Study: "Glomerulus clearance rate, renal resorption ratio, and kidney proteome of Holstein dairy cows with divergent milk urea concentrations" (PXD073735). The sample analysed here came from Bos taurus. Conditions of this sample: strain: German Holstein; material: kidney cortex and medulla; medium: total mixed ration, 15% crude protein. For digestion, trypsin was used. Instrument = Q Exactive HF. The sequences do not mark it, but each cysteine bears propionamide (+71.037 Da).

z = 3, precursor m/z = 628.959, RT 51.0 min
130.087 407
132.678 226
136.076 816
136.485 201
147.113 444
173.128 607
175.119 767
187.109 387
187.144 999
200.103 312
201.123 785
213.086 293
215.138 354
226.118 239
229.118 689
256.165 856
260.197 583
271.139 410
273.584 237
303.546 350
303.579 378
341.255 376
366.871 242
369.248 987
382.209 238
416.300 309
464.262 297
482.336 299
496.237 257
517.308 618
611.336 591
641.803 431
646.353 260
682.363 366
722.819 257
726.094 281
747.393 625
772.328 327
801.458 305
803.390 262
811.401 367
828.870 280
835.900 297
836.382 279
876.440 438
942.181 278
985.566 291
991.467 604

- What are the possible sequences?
  IDINM[Oxidation]SGFN[Deamidated]ETDDLKR, almost certain, 99%

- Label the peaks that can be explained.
  y1 at 175.12; a2 at 201.12; b2 at 229.12; y3 at 416.30; y8++ at 496.24; y11++ at 641.80; y5 at 646.35; y6 at 747.39; y13++ at 772.33; y14++ at 828.87; y7 at 876.44; y8 at 991.47

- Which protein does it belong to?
  Plastin-3 (PLS3, A7E3Q8), residues 321 to 336.

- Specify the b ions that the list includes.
  b2.

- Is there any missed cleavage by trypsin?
  1 in total, after K15.